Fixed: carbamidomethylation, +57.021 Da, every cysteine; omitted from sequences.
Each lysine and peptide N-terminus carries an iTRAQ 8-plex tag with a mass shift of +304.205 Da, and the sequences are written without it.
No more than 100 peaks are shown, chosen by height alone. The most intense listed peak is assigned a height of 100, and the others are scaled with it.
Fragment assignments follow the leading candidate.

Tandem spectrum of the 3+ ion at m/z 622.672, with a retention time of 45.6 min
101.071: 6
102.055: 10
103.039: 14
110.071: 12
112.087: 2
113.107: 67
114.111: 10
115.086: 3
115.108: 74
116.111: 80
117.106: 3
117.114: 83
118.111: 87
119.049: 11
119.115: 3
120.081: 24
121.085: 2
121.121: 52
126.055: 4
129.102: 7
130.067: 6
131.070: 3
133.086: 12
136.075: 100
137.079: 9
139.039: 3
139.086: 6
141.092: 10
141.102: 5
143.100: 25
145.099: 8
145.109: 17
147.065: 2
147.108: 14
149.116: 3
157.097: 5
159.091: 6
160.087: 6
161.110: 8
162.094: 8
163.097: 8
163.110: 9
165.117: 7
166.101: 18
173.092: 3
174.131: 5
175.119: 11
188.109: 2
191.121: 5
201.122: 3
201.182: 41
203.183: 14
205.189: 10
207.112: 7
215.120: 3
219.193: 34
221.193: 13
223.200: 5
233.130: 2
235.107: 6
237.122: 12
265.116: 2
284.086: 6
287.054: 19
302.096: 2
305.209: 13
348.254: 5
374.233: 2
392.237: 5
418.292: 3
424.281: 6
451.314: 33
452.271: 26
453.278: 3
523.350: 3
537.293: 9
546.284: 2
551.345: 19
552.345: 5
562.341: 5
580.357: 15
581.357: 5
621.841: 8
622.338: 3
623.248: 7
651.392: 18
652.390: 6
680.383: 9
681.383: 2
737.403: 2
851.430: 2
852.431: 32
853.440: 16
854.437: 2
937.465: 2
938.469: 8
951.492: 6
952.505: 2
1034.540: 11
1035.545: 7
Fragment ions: 136.075 -> imm Y, 118.111 -> reporter, 117.114 -> reporter, 116.111 -> reporter, 115.108 -> reporter, 113.107 -> reporter, 121.121 -> reporter, 451.314 -> y1, 852.431 -> b5, 452.271 -> b1, 551.345 -> b2, 651.392 -> y3, 853.440 -> b5 isotope, 580.357 -> y2, 305.209 -> tag ion, 1034.540 -> b7-H2O, 114.111 -> reporter, 102.055 -> imm E, 137.079 -> imm Y isotope, 680.383 -> b3, 1035.545 -> b7-H2O isotope, 424.281 -> a1, 284.086 -> int(EGD-H2O), 951.492 -> b6, 652.390 -> y3 isotope, 552.345 -> b2 isotope, 562.341 -> y2-H2O, 581.357 -> y2 isotope, 453.278 -> b1 isotope, 117.106 -> reporter, 523.350 -> a2, 119.115 -> reporter, 737.403 -> b4, 681.383 -> b3 isotope, 302.096 -> int(EGD), 854.437 -> b5 2nd isotope
Candidate peptides: {"FVEGDVTYAEK": 0.99}
Calculated monoisotopic mass: 1865.0032 Da | Share of listed intensity explained: 61% | Backbone bonds with an ion: 9 of 10 | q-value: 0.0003 | Protein's organism: Drosophila melanogaster

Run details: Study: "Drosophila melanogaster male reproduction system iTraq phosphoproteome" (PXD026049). The analysed material came from Drosophila melanogaster. The study asks how Wolbachia (wMel) infection changes the phosphoproteome of the male reproductive system of Drosophila melanogaster, in relation to spermatogenesis. Male reproductive systems from Wolbachia-infected flies and uninfected (Wolbachia-free) flies were compared in three biological replicates each using iTRAQ labelling and phosphopeptide enrichment. Experimental condition: material: male reproductive system (testis, accessory gland, ejaculatory duct, ejaculatory bulb); extract: TiO2 phosphopeptide enrichment; mixed conditions: Wolbachia wMel-infected and uninfected males, 3 replicates each. Peptides were generated by digestion with trypsin. Instrument: Q Exactive HF, HCD.